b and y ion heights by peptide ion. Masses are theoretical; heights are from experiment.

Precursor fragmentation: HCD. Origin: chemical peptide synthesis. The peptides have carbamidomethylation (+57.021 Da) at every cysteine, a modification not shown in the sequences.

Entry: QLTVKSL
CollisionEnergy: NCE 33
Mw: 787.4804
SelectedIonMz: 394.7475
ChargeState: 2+
mz: [132.102, 219.134, 242.150, 274.176, 285.684, 343.198, 347.229, 446.297, 547.345, 657.393, 660.429]
relInt: [29, 33, 6, 7, 2, 5, 100, 24, 25, 7, 3]
assignment: ["y1", "y2", "b2", "y5++", "b5++", "b3", "y3", "y4", "y5", "b6", "y6"]

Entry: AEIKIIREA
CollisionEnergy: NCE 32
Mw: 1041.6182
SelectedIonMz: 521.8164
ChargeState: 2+
mz: [201.087, 314.171, 365.235, 375.199, 412.771, 421.777, 442.266, 477.293, 486.298, 488.283, 555.350, 601.367, 668.434, 729.462, 842.546, 971.588]
relInt: [60, 8, 36, 12, 7, 51, 3, 22, 22, 49, 9, 100, 1, 66, 24, 1]
assignment: ["b2", "b3", "y6++", "y3", "b7++", "y7++", "b4", "b8++", "y8++", "y4", "b5", "y5", "b6", "y6", "y7", "y8"]

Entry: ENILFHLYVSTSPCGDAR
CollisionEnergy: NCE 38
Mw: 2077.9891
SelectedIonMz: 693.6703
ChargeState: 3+
mz: [175.119, 244.093, 246.156, 289.621, 338.148, 357.177, 361.183, 418.204, 434.240, 470.261, 578.235, 617.329, 675.288, 754.388, 762.320, 863.368, 867.472, 950.400, 1030.536, 1049.468, 1129.604, 1212.531, 1325.615]
relInt: [22, 30, 100, 2, 32, 11, 2, 17, 1, 5, 38, 4, 96, 14, 25, 14, 17, 23, 11, 8, 4, 9, 4]
assignment: ["y1", "b2", "y2", "y5++", "y6++", "b3", "y3", "y4", "b7++", "b4", "y5", "b5", "y6", "b6", "y7", "y8", "b7", "y9", "b8", "y10", "b9", "y11", "y12"]